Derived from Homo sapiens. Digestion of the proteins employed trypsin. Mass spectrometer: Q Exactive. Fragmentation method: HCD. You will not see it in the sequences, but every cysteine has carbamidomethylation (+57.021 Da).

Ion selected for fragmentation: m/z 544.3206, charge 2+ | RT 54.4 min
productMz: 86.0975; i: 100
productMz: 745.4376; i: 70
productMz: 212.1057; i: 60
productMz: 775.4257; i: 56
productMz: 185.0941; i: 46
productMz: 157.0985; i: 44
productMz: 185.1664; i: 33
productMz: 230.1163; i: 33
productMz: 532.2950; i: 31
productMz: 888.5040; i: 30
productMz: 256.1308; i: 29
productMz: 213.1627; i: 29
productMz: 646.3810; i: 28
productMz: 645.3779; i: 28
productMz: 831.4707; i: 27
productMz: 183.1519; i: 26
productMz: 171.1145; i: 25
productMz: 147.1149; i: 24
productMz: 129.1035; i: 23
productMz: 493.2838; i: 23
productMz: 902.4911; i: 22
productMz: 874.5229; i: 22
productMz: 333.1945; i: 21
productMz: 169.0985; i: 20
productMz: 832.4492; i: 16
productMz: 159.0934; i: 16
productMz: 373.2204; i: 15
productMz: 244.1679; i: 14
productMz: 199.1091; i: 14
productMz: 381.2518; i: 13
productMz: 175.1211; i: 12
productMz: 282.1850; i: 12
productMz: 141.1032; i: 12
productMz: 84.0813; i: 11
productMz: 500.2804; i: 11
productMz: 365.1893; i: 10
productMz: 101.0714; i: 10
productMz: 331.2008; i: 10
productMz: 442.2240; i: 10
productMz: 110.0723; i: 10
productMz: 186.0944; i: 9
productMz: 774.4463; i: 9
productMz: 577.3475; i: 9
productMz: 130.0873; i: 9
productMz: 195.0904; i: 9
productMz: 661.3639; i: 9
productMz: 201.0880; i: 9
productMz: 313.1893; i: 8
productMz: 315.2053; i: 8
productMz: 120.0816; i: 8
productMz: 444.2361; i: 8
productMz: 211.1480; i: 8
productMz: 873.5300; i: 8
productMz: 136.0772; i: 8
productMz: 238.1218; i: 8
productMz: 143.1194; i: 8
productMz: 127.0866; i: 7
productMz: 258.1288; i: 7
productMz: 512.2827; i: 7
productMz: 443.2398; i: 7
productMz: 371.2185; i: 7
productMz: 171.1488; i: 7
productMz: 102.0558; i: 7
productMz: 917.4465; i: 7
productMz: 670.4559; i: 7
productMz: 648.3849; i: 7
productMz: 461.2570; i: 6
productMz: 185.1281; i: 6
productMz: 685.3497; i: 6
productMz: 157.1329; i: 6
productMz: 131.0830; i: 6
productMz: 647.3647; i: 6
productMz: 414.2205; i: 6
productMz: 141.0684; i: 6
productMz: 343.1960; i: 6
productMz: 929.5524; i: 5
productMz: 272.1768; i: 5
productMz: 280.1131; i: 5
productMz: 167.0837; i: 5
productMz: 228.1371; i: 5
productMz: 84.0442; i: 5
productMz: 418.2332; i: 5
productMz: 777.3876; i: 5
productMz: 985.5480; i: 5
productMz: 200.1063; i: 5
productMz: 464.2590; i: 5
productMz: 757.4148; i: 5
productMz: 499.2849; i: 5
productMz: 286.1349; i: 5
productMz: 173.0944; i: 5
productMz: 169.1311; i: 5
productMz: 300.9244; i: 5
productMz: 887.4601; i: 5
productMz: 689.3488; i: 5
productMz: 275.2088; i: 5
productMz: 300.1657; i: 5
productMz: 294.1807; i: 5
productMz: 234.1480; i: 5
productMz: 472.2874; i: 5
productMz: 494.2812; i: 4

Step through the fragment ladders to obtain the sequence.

Precursor at m/z 544.3206 and 2+, hence neutral mass 1086.627 Da.

y series from the C-terminal end, starting value H2O + H+ (19.018):
y1 147.1149: +128.0971 = K
y2 234.1480: +87.0331 = S
y3 365.1893: +131.0413 = M
y4 464.2590: +99.0697 = V
y5 577.3475: +113.0885 = L/I
y6 648.3849: +71.0374 = A
y7 745.4376: +97.0527 = P
y9 929.5524: +184.1148 = a mass that would fit A + L/I
From the last y ion up to MH+: 158.08 = a mass that would fit A + S, or G + T

b-ion ladder, read starting at the N-terminus, from a single proton (1.007):
b 230.1163: +229.1090 = a mass that would fit Q + T
b 343.1960: +113.0797 = L/I

From b 230.1163, y 929.5524 and the neutral mass: 71.03 = A

The steps fix {158.08}ALPALVMSK, where a mass stands for residues that they leave open. L is written for L/I.

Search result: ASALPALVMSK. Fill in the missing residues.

Gap 158.08 -> AS (158.069)
Whole peptide: calculated 1086.611 Da, measured 1086.627.

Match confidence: 99%
Explained peaks: 86.0975: imm. L/I, 745.4376: y7, 212.1057: b3-H2O, 230.1163: b3, 147.1149: y1, 129.1035: y1-H2O, 493.2838: b6-H2O, 373.2204: y7^2, 381.2518: PALV internal, 282.1850: ALP internal, 84.0813: imm. K-NH3, 500.2804: y10-NH3^2, 365.1893: y3, 577.3475: y5, 130.0873: y1-NH3, 315.2053: a4, 648.3849: y6, 131.0830: a2, 141.0684: b2-H2O, 343.1960: b4, 929.5524: y9, 464.2590: y4, 234.1480: y2